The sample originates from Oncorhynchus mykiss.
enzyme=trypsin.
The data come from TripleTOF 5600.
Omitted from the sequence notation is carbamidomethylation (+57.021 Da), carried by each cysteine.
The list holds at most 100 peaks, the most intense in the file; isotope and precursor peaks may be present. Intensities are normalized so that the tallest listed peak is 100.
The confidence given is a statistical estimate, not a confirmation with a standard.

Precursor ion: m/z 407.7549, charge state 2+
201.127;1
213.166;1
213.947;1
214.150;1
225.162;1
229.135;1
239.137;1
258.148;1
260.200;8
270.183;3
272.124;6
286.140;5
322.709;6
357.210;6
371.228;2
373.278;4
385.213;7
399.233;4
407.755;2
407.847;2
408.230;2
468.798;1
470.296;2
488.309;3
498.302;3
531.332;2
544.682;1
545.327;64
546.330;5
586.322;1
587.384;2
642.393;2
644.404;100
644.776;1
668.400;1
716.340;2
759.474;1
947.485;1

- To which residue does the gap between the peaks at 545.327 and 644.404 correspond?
  The peaks are 99.077 apart, matching valine (V) with residue mass 99.068.

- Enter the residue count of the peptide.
  Length: 8 residues.

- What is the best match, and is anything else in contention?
  - GLVGDIIK - very strong

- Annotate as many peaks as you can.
  y2 at 260.200; b3 at 270.183; int. GDI at 286.140; y6^2 at 322.709; y3 at 373.278; int. LVGD at 385.213; y4-18 at 470.296; y4 at 488.309; y5 at 545.327; y5 M+1 at 546.330; y6 at 644.404; b7 at 668.400

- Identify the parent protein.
  Nucleoside diphosphate kinase B (NDKB, C1BIF8), residues 19 to 26.

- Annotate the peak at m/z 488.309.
  The peak at m/z 488.309 comes from y4, that is, the last 4 residues (DIIK), charge 1+.

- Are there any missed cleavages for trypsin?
  Missed sites: 0.